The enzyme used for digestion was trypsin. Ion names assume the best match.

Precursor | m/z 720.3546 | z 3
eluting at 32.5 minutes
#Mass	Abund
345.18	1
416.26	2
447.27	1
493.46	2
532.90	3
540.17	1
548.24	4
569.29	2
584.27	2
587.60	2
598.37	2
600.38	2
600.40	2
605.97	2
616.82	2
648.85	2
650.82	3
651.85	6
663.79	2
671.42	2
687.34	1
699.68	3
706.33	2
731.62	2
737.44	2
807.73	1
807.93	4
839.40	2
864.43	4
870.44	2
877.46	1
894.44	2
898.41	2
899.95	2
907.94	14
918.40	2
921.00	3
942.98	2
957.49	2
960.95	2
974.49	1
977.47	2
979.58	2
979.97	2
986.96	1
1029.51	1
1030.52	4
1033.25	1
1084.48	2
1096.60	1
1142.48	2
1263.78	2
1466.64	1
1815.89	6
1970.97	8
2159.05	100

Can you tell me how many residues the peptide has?
20 amino acid residues.

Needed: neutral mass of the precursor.
2158.042 Da, found by subtracting 1.00728 from the m/z and multiplying the difference by 3.

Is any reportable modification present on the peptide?
Modifications to report: none.

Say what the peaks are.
{"416.26": "y4", "600.38": "y6 +AL", "737.44": "y7 +H", "979.58": "y9 +EL", "651.85": "y12²⁺ +AHD", "864.43": "y15²⁺ +DYF", "907.94": "y16²⁺ +S", "957.49": "y17²⁺ +V", "1970.97": "y18 +G", "1029.51": "y19²⁺ +S", "345.18": "b4", "977.47": "y18-NH3²⁺", "2159.05": "parent"}

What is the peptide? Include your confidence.
TSGVSDYFAHDELHALAIGR 99%

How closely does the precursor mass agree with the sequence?
Taking 720.3554 as the calculated m/z, the error equals -1.1 ppm.

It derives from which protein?
methylcrotonoyl-CoA carboxylase (LOC104224193, A0A1U7W645, Nicotiana sylvestris), residues 272 to 291 (not unique: other genes encoding it, 2).

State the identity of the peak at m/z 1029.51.
The ion observed at m/z 1029.51 is y19²⁺. It represents the last 19 residues (SGVSDYFAHDELHALAIGR), charge 2+.

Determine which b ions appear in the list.
b4.